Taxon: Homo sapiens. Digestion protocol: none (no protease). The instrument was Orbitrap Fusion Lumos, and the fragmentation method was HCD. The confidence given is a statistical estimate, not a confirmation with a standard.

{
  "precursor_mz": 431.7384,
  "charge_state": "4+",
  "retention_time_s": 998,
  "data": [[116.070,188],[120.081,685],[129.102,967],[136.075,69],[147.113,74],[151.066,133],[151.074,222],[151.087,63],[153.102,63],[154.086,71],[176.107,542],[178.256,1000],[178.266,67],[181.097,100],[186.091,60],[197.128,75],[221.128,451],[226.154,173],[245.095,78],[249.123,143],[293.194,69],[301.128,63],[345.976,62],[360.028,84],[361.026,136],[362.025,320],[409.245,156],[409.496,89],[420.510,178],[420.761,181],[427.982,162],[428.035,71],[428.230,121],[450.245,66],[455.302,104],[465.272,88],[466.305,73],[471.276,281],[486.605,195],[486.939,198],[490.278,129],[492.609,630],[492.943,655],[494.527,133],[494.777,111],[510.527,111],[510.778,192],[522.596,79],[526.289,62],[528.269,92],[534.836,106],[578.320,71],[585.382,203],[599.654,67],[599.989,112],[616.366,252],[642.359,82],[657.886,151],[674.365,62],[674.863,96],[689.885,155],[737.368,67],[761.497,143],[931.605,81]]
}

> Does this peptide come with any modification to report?
Yes. Modification list: oxidation on M4.

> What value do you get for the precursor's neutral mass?
1722.924 Da, found by subtracting 1.00728 from the m/z and multiplying the difference by 4.

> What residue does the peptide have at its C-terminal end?
That is lysine (K).

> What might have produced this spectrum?
FTPM[+15.9949]YHAVTKRKTK [0.99]

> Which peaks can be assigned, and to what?
y2-NH3 2+ 116.070
Imm-F 120.081
y1-H2O 129.102
Imm-Y 136.075
y1 147.113
a2 221.128
b2 249.123
y8 2+ 466.305
y12 3+ 492.609
y12 3+ 13C 492.943
y13 3+ 526.289
y9 2+ 534.836
y10 2+ 616.366
y11-CH4SO 2+ 657.886
y11 2+ 689.885
y6 761.497
y8 931.605

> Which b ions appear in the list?
b2.